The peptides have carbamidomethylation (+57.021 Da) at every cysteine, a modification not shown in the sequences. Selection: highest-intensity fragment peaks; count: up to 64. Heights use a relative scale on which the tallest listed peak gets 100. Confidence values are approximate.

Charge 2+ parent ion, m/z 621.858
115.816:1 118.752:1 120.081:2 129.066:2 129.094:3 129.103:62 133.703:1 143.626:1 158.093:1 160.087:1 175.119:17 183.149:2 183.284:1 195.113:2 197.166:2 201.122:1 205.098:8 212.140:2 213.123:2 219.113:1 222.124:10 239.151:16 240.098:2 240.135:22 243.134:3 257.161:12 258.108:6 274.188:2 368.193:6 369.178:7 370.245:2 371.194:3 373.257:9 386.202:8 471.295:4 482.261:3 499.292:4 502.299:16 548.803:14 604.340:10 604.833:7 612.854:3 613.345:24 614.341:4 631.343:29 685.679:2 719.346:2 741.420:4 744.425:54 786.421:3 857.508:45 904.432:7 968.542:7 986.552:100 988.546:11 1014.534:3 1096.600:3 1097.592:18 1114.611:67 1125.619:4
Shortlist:
1. KQEILEEVVR - very high, 99%
Modified residues: none
Theoretical neutral mass: 1241.6980 Da
Intensity explained: 76%
Backbone bonds with an ion: 9 of 9
Residues whose order the peaks leave open: none
Peaks accounted for:
175.119  y_1
274.188  y_2
373.257  y_3
502.299  y_4
631.343  y_5
744.425  y_6
857.508  y_7
986.552  y_8
1114.611  y_9
257.161  b_2
386.202  b_3
499.292  b_4
741.420  b_6
158.093  y_1-NH3
968.542  y_8-H2O
1096.600  y_9-H2O
1097.592  y_9-NH3
548.803  y_9-H2O 2+
239.151  b_2-H2O
240.135  b_2-NH3
368.193  b_3-H2O
369.178  b_3-NH3
482.261  b_4-NH3
471.295  a_4
612.854  precursor-H2O 2+
613.345  precursor-NH3 2+
240.098  int. QE-H2O
243.134  int. EI
258.108  int. QE
371.194  int. QEI

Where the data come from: The sample comes from Homo sapiens. The data were collected using HCD fragmentation.